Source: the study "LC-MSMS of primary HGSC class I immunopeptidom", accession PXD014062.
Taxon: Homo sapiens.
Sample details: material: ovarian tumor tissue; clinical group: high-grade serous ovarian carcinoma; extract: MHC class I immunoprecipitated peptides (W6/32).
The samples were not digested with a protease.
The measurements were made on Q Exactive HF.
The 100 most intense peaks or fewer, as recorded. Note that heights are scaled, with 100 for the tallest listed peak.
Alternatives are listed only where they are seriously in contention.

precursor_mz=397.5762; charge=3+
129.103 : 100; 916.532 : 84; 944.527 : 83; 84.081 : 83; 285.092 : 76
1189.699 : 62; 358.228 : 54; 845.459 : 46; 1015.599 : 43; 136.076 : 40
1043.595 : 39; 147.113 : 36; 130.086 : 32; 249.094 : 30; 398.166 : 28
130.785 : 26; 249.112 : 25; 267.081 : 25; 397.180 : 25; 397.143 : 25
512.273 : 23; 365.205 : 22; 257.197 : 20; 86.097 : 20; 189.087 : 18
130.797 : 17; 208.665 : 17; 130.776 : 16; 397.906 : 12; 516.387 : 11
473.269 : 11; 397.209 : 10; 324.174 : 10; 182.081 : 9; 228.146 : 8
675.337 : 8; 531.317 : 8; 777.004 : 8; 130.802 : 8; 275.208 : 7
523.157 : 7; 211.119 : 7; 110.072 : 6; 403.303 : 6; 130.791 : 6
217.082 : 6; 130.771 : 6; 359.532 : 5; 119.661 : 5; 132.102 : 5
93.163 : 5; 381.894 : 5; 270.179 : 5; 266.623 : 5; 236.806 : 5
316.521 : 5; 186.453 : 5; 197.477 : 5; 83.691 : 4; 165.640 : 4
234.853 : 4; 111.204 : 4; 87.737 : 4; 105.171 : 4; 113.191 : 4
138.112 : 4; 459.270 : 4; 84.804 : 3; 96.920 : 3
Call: ARHFYIKKK
P(correct): 0.99
Modifications: none
Molecular formula: C57H91N17O11
Matched intensity: 32%
Cleavages seen: 7 of 8
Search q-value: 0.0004
Source protein: Sterile alpha motif domain-containing protein 9 (SAMD9, Q5K651)
Order not fixed by the main ion series: A1-R2
Identified fragments: {"147.11": "y1", "275.21": "y2", "403.30": "y3", "516.39": "y4", "228.15": "b2", "365.21": "b3", "512.27": "b4", "675.34": "b5", "129.10": "y1-H2O", "130.09": "y1-NH3", "257.20": "y2-H2O", "211.12": "b2-NH3", "84.08": "imm K-NH3", "86.10": "imm L/I", "110.07": "imm H", "136.08": "imm Y"}